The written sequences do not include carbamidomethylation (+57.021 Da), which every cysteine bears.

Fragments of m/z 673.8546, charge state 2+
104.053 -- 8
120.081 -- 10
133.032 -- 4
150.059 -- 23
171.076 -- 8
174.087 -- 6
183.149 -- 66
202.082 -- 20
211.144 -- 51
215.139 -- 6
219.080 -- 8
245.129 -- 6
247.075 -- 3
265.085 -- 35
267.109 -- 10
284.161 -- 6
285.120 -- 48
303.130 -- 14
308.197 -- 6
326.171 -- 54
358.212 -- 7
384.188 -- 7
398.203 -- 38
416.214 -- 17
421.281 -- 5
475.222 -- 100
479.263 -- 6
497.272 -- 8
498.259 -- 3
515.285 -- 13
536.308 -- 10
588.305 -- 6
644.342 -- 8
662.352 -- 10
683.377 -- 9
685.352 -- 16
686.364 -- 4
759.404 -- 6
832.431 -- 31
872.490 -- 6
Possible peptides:
  NSTIVFPLPIDM [99%]
Mods: none | Elemental formula: C62H99N13O18S | Calculated mass: 1345.6952 Da | Mass error: -0.4 ppm | Intensity explained: 91% | Backbone bonds with an ion: 9 of 11 | Species: Homo sapiens | Measured neutral mass: 1345.695 Da
Fragment assignments: Imm-M = 104.053; Imm-F = 120.081; y1 = 150.059; a2 = 174.087; PL-CO internal = 183.149; b2 = 202.082; PL internal = 211.144; TI internal = 215.139; FP internal = 245.129; y2-H2O = 247.075; y2 = 265.085; b3-H2O = 285.120; b3 = 303.130; PLP internal = 308.197; PID internal = 326.171; FPL internal = 358.212; b4-H2O = 398.203; b4 = 416.214; PLPI internal = 421.281; y4 = 475.222; b5-H2O = 497.272; b5-NH3 = 498.259; b5 = 515.285; PLPID internal = 536.308; y5 = 588.305; b6-H2O = 644.342; b6 = 662.352; y6 = 685.352; b7 = 759.404; y7 = 832.431; b8 = 872.490

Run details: The specimen is from Homo sapiens. These are HCD spectra.